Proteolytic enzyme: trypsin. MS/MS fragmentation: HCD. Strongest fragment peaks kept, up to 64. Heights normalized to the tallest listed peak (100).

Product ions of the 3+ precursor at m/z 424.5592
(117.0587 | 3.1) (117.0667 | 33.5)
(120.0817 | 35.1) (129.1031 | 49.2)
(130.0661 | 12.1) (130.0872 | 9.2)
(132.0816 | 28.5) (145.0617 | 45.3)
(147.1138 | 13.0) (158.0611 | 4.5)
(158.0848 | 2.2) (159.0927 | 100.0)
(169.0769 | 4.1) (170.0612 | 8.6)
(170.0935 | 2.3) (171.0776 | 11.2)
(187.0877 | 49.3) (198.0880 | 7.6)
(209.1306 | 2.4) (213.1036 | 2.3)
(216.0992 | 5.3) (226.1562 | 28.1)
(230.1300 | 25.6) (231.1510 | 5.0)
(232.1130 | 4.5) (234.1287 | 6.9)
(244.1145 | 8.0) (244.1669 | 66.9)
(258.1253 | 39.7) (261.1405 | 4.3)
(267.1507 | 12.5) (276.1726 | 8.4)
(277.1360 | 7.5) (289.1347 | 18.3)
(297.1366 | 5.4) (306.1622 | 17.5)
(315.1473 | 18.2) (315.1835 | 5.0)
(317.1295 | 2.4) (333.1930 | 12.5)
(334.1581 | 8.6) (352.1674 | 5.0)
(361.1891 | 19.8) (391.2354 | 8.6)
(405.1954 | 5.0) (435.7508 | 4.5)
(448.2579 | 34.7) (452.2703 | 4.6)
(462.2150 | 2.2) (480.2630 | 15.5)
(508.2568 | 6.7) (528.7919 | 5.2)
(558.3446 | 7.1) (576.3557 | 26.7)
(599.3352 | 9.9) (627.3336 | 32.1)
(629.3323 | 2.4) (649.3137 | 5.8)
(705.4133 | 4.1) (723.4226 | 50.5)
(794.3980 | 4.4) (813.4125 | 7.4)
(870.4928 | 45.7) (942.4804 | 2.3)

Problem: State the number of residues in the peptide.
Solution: Peptide length = 11 residues.

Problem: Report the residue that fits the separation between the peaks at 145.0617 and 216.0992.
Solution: Gap of 71.0375 observed, consistent with residue mass 71.0371 for alanine (A).

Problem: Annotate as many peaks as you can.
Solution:
- 117.07: a2
- 120.08: imm(F)
- 129.10: y1-H2O
- 130.09: y1-NH3
- 145.06: b2
- 147.11: y1
- 159.09: imm(W)
- 198.09: b3-H2O
- 216.10: b3
- 226.16: y2-H2O
- 230.13: int(AW-CO)
- 244.17: y2
- 258.13: int(AW)
- 276.17: int(FK)
- 306.16: int(WF-CO)
- 315.15: int(GAW)
- 333.19: int(FKG)
- 334.16: int(WF)
- 391.24: y3
- 405.20: int(AWF)
- 435.75: y7 2+
- 448.26: y4
- 462.22: int(GAWF)
- 480.26: int(FFKG)
- 528.79: y8 2+
- 576.36: y5
- 723.42: y6
- 870.49: y7

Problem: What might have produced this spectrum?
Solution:
* SGAWFFKGFPK | 0.99

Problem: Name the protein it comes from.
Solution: Rabphilin-3A (RPH3A, Q9Y2J0), residues 153 to 163.

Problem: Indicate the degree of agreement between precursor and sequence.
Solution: Calc. m/z 424.5572, error +4.6 ppm.